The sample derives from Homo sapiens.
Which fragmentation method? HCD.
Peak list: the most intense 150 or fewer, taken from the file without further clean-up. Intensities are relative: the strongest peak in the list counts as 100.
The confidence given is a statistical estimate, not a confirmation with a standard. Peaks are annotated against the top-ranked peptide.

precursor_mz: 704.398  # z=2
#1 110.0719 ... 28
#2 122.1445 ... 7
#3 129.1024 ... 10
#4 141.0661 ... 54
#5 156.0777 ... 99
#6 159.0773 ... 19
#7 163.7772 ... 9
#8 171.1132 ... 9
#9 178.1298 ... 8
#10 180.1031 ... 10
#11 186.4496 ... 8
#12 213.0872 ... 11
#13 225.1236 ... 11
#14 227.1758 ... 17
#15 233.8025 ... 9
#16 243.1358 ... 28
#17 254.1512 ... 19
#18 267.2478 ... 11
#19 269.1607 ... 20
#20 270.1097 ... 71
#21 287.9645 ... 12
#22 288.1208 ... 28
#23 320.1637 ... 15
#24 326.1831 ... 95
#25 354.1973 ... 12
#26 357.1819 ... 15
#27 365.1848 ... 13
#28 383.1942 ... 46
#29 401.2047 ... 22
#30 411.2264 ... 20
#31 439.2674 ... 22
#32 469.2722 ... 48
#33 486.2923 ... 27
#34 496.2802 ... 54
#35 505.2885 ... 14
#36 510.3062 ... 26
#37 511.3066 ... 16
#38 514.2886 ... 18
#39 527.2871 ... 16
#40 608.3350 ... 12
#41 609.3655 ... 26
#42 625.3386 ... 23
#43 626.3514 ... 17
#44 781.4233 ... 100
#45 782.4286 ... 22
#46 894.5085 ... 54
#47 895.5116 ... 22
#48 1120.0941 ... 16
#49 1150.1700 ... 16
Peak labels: 156.0777 -> y1, 269.1607 -> y2, 326.1831 -> y3, 439.2674 -> y4, 510.3062 -> y5, 625.3386 -> y6, 781.4233 -> y8, 894.5085 -> y9, 159.0773 -> b2, 288.1208 -> b3, 401.2047 -> b4, 514.2886 -> b5, 141.0661 -> b2-H2O, 270.1097 -> b3-H2O, 383.1942 -> b4-H2O, 496.2802 -> b5-H2O, 609.3655 -> b6-H2O, 486.2923 -> a5, 171.1132 -> int LG, 225.1236 -> int EL-H2O, 227.1758 -> int LL, 243.1358 -> int EL, 110.0719 -> immonium H, 511.3066 -> y5 isotope, 782.4286 -> y8 isotope, 895.5116 -> y9 isotope
Ranked matches:
1. GTELLLGVDALGLH [99%]
Source protein: Merlin (NF2, P35240)
Organism: Homo sapiens
Observed mass: 1406.781 Da
Order not fixed by the main ion series: G1-T2, G7-V8